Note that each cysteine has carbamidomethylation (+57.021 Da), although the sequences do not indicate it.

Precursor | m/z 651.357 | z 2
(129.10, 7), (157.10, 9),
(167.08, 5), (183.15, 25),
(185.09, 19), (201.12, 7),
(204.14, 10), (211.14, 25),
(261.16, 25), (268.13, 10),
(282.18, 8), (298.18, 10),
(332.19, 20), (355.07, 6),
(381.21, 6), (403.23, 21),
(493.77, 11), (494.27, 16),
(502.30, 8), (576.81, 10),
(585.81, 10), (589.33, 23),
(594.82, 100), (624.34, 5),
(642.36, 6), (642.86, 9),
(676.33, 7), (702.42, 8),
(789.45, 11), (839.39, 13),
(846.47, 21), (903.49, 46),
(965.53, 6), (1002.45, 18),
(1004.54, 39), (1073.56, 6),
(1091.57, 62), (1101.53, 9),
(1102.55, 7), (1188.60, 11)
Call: LPSTGGSLSVAAGGK, firm, 99%
Mods: none
Molecular formula: C55H96N16O20
Bonds covered: 13 of 14
Taxon: Homo sapiens
Observed mass: 1300.699 Da
Order not fixed by the main ion series: G14-K15
Peak labels:
204.14 → y2
261.16 → y3
332.19 → y4
403.23 → y5
502.30 → y6
589.33 → y7
702.42 → y8
789.45 → y9
846.47 → y10
903.49 → y11
1004.54 → y12
1091.57 → y13
594.82 → y14 2+
211.14 → b2
298.18 → b3
129.10 → y1-H2O
493.77 → y12-H2O 2+
1073.56 → y13-H2O
585.81 → y14-H2O 2+
381.21 → b4-H2O
183.15 → a2
642.36 → parent-H2O 2+
157.10 → int(PS-CO)
167.08 → int(PS-H2O)
185.09 → int(PS)
201.12 → int(SL)
642.86 → parent-H2O 2+ iso1

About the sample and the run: The biological source of the sample is Homo sapiens. The data were collected using HCD fragmentation.